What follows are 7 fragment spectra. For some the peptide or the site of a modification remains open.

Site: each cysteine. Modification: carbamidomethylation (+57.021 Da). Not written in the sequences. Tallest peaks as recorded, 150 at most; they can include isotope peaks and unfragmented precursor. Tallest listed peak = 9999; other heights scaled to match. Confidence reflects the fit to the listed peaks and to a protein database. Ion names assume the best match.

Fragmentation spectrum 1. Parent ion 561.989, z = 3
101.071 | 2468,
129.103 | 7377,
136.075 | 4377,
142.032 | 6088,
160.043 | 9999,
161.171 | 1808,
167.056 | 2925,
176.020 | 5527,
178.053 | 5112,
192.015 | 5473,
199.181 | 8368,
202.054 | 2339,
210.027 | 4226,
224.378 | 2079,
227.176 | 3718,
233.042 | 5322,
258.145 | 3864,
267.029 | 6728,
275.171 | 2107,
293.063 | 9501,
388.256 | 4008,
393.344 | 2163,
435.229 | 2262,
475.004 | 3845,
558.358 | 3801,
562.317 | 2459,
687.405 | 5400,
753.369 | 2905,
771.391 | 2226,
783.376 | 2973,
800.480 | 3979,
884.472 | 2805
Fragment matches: 275.171: y2 +QK, 388.256: y3 +L, 558.358: y5 +AV, 687.405: y6 +E, 800.480: y7 +L, 771.391: b7, 884.472: b8 +I, 129.103: y1-H2O, 258.145: y2-NH3, 753.369: b7-H2O, 101.071: immonium Q
Possible identities: {"LKDTDPTILEAVLQK": "probable, 90%"}
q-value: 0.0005

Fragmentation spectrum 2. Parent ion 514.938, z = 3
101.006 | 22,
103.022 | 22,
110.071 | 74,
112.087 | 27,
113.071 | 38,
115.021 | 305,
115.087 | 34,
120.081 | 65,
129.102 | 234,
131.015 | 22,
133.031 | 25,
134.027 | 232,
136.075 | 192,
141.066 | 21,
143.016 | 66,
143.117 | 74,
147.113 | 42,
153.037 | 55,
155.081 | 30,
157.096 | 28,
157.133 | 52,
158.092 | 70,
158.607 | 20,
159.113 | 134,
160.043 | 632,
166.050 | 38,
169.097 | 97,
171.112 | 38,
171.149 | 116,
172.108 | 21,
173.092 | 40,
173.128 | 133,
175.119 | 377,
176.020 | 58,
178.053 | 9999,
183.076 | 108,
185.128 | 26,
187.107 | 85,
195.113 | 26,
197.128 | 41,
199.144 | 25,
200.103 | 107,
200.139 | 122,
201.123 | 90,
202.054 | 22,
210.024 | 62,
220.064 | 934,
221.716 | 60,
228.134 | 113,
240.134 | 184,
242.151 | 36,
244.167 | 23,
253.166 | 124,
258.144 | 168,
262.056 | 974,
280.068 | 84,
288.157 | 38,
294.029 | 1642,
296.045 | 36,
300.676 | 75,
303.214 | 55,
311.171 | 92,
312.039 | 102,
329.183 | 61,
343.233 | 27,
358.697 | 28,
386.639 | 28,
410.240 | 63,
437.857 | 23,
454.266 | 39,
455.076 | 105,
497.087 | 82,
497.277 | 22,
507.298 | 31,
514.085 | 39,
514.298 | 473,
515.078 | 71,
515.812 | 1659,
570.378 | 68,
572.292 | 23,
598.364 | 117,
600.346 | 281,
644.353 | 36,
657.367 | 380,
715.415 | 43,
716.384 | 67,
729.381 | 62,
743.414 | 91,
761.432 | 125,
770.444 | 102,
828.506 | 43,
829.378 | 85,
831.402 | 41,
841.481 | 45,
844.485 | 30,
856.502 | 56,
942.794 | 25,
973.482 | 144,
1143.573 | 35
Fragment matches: 175.119: y1 +R, 303.214: y2 +K, 716.384: y5 +FHE, 358.697: y5++, 831.402: y6 +D, 973.482: y8 +AA, 1143.573: y10 +GI, 572.292: y10++, 200.103: b2 +AQ, 158.092: y1-NH3, 183.076: b2-NH3, 172.108: a2, 110.071: immonium H, 112.087: immonium R-NH3, 120.081: immonium F
Possible identities: {"AQSLGIAADFHEKR": "uncertain, 60%", "anything else": "uncertain, 40%"}

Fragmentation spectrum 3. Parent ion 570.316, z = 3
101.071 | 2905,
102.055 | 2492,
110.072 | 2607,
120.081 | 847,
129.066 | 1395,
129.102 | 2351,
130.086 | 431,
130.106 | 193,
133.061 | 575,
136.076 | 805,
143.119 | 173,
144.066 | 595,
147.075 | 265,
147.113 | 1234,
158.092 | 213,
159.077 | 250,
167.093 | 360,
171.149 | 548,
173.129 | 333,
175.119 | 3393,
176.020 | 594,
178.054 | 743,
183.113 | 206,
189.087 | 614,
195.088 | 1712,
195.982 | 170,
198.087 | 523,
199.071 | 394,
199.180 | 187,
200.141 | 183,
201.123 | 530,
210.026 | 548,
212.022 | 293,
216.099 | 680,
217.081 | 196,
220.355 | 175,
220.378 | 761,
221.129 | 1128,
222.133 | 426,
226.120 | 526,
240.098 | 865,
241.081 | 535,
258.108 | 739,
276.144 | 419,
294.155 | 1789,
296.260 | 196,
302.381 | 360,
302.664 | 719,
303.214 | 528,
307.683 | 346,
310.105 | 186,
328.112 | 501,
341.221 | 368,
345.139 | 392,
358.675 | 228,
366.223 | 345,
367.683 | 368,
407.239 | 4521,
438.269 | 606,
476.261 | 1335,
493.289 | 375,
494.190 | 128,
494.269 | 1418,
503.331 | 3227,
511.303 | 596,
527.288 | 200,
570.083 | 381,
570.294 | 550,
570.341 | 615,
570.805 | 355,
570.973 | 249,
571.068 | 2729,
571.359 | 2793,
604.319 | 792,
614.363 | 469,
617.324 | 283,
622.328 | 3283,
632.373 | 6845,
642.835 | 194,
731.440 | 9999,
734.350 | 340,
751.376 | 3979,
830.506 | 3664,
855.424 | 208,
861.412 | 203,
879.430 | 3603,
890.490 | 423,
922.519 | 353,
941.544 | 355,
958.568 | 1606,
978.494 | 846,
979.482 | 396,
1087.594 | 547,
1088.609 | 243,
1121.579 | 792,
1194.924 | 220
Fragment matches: 175.119: y1 +R, 303.214: y2 +K, 503.331: y4 +SL, 632.373: y5 +E, 731.440: y6 +V, 366.223: y6++, 830.506: y7 +V, 958.568: y8 +Q, 1087.594: y9 +E, 195.088: b2 +HG, 294.155: b3 +V, 407.239: b4 +I, 494.269: b5 +S, 622.328: b6 +Q, 751.376: b7 +E, 879.430: b8 +Q, 978.494: b9 +V, 158.092: y1-NH3, 200.141: y3-NH3++, 614.363: y5-H2O, 307.683: y5-H2O++, 941.544: y8-NH3, 276.144: b3-H2O, 476.261: b5-H2O, 604.319: b6-H2O, 302.664: b6-H2O++, 734.350: b7-NH3, 861.412: b8-H2O, 167.093: a2, 173.129: internal IS-CO, 183.113: internal IS-H2O, 189.087: internal ES-CO, 198.087: internal SQ-H2O, 199.071: internal ES-H2O, 201.123: internal IS, 216.099: internal SQ, 217.081: internal ES, 240.098: internal QE-H2O, 258.108: internal QE, 345.139: internal SQE, 101.071: immonium Q, 102.055: immonium E, 110.072: immonium H
Possible identities: {"HGVISQEQVVESLKR": "secure, 99%"}
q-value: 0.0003

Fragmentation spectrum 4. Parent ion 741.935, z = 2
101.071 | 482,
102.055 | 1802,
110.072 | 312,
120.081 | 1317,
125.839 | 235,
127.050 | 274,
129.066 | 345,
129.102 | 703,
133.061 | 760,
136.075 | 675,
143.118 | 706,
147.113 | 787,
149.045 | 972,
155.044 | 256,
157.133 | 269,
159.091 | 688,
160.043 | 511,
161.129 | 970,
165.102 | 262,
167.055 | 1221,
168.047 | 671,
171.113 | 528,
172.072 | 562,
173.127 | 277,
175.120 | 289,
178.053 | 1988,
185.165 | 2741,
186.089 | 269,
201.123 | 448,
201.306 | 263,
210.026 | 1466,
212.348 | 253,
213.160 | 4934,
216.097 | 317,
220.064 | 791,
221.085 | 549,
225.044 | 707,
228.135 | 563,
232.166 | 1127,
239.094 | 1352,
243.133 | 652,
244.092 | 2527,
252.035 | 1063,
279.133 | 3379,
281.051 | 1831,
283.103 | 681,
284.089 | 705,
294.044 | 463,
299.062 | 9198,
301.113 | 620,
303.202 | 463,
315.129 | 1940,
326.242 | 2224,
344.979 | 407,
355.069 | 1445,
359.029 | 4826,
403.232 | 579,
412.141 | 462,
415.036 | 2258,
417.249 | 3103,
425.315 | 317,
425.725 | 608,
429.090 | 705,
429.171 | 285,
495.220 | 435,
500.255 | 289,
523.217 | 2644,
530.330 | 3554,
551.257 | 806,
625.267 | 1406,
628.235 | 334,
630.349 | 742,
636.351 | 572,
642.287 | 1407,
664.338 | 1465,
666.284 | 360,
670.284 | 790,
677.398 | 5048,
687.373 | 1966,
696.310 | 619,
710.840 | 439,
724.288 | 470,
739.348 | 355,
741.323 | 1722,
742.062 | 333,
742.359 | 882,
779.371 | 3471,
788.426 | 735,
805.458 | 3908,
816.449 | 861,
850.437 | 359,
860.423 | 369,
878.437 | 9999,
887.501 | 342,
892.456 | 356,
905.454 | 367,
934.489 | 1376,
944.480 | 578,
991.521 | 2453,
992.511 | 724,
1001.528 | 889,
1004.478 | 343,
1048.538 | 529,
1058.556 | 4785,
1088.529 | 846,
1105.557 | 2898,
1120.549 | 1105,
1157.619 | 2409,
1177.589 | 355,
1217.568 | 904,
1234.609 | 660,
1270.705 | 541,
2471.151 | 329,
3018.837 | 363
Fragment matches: 175.120: y1 +R, 816.449: y8, 887.501: y9 +A, 1001.528: y11 +GG, 1058.556: y12 +G, 1157.619: y13 +V, 1270.705: y14 +I, 213.160: b2 +IV, 326.242: b3 +I, 425.315: b4 +V, 185.165: a2, 102.055: immonium E
Possible identities: {"IVIVGGGAGGLELATR": "probable, 90%"}
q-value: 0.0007

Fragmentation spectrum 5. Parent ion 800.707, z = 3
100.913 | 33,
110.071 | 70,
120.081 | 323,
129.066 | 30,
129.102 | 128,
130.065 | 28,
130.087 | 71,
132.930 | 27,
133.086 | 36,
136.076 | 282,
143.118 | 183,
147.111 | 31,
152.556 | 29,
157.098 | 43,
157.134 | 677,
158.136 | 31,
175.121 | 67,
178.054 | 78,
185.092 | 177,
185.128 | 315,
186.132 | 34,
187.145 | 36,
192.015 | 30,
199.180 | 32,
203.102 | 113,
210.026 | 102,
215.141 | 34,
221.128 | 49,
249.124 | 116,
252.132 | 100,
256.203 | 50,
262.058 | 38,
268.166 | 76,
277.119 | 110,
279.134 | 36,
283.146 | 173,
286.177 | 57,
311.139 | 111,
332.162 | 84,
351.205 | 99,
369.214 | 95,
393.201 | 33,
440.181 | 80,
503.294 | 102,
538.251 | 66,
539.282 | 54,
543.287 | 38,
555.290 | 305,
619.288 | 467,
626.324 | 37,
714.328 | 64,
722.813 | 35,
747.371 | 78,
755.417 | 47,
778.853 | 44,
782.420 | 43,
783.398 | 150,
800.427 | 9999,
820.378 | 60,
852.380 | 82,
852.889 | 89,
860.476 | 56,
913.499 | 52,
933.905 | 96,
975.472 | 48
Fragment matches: 175.121: y1 +R, 619.288: y5, 747.371: y6 +K, 860.476: y7 +L, 714.328: y12++, 778.853: y13++ +E, 852.380: y14++ +F, 933.905: y15++ +Y, 185.128: b2 +AI, 286.177: b3 +T, 555.290: y5-CH4SO, 268.166: b3-H2O, 369.214: b4-H2O, 157.134: a2, 185.092: internal TT-H2O, 187.145: internal IT-CO, 203.102: internal TT, 215.141: internal IT, 221.128: internal TF-CO, 249.124: internal TF, 277.119: internal FE, 283.146: internal FY-CO, 311.139: internal FY, 440.181: internal YFE, 120.081: immonium F, 136.076: immonium Y, 158.136: a2 M+1, 186.132: b2 M+1, 852.889: y14++ M+1
Possible identities: {"AITTFYFEYDSSDLKPEAM[+15.9949]R": "secure, 99%"}
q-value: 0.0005

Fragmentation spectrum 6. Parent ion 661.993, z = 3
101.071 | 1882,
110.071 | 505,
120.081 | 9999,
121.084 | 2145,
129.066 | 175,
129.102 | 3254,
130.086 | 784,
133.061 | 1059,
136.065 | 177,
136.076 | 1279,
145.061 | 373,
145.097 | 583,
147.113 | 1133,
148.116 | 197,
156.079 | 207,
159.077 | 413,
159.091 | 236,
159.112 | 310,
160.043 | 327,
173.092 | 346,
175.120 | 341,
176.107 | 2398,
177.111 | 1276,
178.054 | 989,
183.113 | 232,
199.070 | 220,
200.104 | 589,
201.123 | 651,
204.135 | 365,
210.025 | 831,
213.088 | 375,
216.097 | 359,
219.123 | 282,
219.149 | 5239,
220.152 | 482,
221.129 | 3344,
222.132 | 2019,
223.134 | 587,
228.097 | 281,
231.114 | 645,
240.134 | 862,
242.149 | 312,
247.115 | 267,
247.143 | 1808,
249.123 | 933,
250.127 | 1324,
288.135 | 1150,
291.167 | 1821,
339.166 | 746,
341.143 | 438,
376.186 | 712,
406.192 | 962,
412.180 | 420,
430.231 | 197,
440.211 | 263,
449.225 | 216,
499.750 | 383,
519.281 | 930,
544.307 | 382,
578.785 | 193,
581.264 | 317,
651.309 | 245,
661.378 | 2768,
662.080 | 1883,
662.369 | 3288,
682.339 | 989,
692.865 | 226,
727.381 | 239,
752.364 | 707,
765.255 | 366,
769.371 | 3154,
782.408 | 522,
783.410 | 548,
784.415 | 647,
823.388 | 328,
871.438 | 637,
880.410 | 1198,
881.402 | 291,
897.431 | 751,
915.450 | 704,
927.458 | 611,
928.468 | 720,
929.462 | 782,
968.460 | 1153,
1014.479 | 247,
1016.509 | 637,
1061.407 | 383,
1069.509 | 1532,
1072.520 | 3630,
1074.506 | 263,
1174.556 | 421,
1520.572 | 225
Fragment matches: 147.113: y1 +K, 204.135: y2 +G, 291.167: y3 +S, 406.192: y4 +D, 519.281: y5 +L, 682.339: y6 +Y, 769.371: y7 +S, 897.431: y8 +Q, 449.225: y8++, 968.460: y9 +A, 1069.509: y10 +T, 247.143: b2 +FV, 376.186: b3 +E, 915.450: b8, 1016.509: b9 +T, 129.102: y1-H2O, 130.086: y1-NH3, 880.410: y8-NH3, 440.211: y8-H2O++, 499.750: b9-H2O++, 219.149: a2, 145.061: internal SG, 145.097: internal AT-CO, 173.092: internal AT, 200.104: internal QA, 213.088: internal PD, 216.097: internal QS, 341.143: internal PDQ, 412.180: internal PDQA, 101.071: immonium Q, 120.081: immonium F, 136.076: immonium Y, 121.084: immonium F M+1, 148.116: y1 M+1, 220.152: a2 M+1
Possible identities: {"FVEKPDQATAQSYLDSGK": "secure, 99%"}
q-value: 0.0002

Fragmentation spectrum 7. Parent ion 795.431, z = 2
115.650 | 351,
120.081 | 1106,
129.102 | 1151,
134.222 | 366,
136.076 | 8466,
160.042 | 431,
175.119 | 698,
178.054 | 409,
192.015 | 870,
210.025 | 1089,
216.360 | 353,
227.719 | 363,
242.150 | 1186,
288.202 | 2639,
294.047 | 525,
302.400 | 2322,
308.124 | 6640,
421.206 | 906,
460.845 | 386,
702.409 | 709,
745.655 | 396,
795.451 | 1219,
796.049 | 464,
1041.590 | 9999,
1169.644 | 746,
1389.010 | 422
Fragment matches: 175.119: y1 +R, 288.202: y2 +L, 702.409: y6, 1041.590: y9 +PLE, 1169.644: y10 +Q, 308.124: b3 +SGY, 421.206: b4 +L, 242.150: internal LQ, 136.076: immonium Y
Possible identities: {"SGYLQPLEVSLDLR": "probable, 90%"}
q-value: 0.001

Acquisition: The digestion used trypsin. The instrument in this experiment was Orbitrap Fusion. These are deconvoluted peaks, so an ion of higher charge, the precursor included, can appear at its 1+ m/z.